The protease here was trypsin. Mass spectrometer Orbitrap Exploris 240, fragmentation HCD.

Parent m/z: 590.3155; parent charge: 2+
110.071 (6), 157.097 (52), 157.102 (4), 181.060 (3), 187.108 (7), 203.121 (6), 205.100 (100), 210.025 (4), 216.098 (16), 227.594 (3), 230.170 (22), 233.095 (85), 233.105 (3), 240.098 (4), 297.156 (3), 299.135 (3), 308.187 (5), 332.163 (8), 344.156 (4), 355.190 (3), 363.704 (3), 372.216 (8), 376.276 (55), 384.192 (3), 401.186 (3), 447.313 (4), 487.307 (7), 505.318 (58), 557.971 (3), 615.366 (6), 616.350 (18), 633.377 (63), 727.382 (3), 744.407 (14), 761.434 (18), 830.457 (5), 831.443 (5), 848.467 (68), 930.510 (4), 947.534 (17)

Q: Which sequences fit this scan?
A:
#1 TMVSQQEK[TMT6plex] (firm)

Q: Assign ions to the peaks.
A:
- 187.11: int(VS)
- 205.10: a2
- 216.10: int(SQ)
- 230.17: tag ion
- 233.10: b2
- 332.16: b3
- 344.16: int(SQQ)
- 372.22: y4-H2O^2
- 376.28: y1
- 401.19: b4-H2O
- 487.31: y2-H2O
- 505.32: y2
- 615.37: y3-H2O
- 616.35: y3-NH3
- 633.38: y3
- 744.41: y4-NH3
- 761.43: y4
- 830.46: y5-H2O
- 831.44: y5-NH3
- 848.47: y5
- 930.51: y6-NH3
- 947.53: y6

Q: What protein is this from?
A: ATP-binding cassette sub-family D member 3 (Abcd3, P55096), residues 409 to 416.

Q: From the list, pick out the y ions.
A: y1, y2, y3, y4, y5 and y6.

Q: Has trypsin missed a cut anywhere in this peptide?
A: No site was missed.